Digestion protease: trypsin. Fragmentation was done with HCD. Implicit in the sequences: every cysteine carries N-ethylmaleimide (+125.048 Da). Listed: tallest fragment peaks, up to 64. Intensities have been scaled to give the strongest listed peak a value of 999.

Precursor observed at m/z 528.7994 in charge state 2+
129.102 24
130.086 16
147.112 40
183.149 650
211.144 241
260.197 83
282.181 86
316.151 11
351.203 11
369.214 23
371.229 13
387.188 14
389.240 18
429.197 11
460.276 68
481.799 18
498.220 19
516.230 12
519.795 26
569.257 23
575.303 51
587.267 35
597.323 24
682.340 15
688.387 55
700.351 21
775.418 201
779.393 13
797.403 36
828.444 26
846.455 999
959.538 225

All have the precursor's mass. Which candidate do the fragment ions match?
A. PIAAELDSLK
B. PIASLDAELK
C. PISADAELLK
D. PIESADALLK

B, sequence PIASLDAELK. b and y ion matches: 8 for A, 14 for B, 8 for C and 6 for D.

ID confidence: very strong
Fragment annotation:
ion	m/z
y8	846.455
a2	183.149
b2	211.144
y9	959.538
y7	775.418
b3	282.181
y2	260.197
y4	460.276
y6	688.387
y5	575.303
y1	147.112
b8	797.403
p-H2O^2+	519.795
y8-H2O	828.444
b6	597.323
y1-H2O	129.102
b4	369.214
y3	389.240
y1-NH3	130.086
int. ASLD	387.188
b8-H2O	779.393
y3-H2O	371.229
b4-H2O	351.203
int. LDAE	429.197
int. SLD	316.151